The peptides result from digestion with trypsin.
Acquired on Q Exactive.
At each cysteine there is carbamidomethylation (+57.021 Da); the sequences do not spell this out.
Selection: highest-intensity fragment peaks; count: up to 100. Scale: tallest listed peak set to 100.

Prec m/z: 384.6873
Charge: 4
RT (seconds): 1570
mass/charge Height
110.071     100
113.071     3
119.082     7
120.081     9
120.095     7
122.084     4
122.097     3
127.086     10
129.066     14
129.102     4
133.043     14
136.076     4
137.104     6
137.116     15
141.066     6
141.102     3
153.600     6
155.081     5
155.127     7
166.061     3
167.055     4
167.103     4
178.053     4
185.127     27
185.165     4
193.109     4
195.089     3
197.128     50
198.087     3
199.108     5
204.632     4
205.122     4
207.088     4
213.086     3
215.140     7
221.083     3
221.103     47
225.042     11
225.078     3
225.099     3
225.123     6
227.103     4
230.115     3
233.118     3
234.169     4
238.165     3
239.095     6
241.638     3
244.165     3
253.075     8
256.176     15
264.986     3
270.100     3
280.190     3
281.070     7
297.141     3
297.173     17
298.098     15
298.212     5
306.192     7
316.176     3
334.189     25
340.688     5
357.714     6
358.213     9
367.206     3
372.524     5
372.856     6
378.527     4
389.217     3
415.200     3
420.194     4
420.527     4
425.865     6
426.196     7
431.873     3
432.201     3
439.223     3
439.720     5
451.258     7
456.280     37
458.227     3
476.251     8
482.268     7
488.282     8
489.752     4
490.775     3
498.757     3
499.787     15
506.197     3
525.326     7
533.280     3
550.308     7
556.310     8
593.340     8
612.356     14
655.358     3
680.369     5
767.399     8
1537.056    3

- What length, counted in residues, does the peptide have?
  Number of residues: 13.

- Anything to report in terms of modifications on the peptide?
  Affirmative: a heavy SILAC label on R13.

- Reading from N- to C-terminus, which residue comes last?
  R (arginine).

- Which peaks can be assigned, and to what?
    185.127 y1
  298.212 y2
  456.280 y4
  593.340 y5
  297.173 y5²⁺
  680.369 y6
  340.688 y6²⁺
  767.399 y7
  498.757 y9²⁺
  378.527 y10³⁺
  431.873 y11³⁺
  439.223 y8-H2O²⁺
  439.720 y8-NH3²⁺
  489.752 y9-H2O²⁺
  225.123 b2-H2O
  215.140 a2
  110.071 immonium H
  133.043 immonium C(cam)

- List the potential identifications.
  ELCHTQSSHASLR[Label:13C(6)15N(4)]
Match confidence: 0.99
Other candidates: none close

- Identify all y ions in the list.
  y1, y2, y4, y5, y6, y7, y9, y10 and y11.

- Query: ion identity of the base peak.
  That's immonium H at m/z 110.071, in other words the immonium ion of histidine.